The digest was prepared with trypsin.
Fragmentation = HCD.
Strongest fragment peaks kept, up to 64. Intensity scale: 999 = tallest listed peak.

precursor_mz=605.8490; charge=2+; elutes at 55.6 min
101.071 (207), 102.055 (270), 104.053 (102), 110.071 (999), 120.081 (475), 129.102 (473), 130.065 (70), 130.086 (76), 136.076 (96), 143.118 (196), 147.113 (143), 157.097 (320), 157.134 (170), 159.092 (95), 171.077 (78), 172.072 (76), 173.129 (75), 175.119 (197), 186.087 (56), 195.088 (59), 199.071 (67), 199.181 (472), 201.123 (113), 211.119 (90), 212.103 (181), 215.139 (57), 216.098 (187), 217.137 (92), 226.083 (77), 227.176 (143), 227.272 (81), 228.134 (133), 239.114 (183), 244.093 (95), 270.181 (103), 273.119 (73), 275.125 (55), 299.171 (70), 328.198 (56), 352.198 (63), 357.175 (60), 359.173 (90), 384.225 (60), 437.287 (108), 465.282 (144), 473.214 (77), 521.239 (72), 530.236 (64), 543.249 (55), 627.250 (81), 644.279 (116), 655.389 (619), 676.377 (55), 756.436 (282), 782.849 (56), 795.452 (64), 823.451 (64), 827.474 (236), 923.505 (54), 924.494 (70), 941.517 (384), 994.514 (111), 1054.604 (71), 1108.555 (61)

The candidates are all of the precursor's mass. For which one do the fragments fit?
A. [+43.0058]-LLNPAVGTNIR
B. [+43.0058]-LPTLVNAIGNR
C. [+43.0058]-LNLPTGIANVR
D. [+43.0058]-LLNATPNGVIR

It's D: [+43.0058]-LLNATPNGVIR. The matched b and y ions number 8 for A, 3 for B, 6 for C and 10 for D.

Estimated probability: 85%
Matched peaks:
129.10 → a1
157.10 → b1
175.12 → y1
270.18 → b2
299.17 → int(LNA)
328.20 → y6++
384.23 → b3
655.39 → y6
756.44 → y7
827.47 → y8
924.49 → y9-NH3
941.52 → y9
1054.60 → y10